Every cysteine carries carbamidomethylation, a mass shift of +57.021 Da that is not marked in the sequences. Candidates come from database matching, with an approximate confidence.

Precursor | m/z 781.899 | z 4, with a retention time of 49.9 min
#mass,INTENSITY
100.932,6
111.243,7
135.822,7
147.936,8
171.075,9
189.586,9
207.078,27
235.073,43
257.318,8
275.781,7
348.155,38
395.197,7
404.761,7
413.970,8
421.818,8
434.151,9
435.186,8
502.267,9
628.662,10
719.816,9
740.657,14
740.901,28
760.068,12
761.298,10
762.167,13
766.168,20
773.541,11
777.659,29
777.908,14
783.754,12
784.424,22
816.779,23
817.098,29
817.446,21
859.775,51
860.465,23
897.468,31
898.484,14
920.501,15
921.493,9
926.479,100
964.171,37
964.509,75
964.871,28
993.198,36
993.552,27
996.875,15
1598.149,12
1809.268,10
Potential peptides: {"M[Oxidation]SLSLEVATYRTLLEAENSRLQTPGGGSK": "90%"}
PTMs: oxidation on M1
Formula: C132H222N38O47S
Theoretical neutral mass: 3123.5870 Da
Cleavages seen: 11 of 28
Protein match: Nestin (NES, P48681)
Organism: Homo sapiens
Precursor neutral mass: 3123.567 Da
What each peak is:
207.078 a2+
235.073 b2+
348.155 b3+
435.186 b4+
502.267 y6+
760.068 y21+++
777.659 parent-NH3++++
777.908 parent-NH3++++ 13C
783.754 y22+++
816.779 y23+++
859.775 y24+++
897.468 y25+++
926.479 b25+++
964.171 y27+++
964.509 b27+++
993.198 y28+++

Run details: The analysed material came from Homo sapiens. The protein sample was treated with trypsin for digestion. For these spectra the fragmentation method was HCD.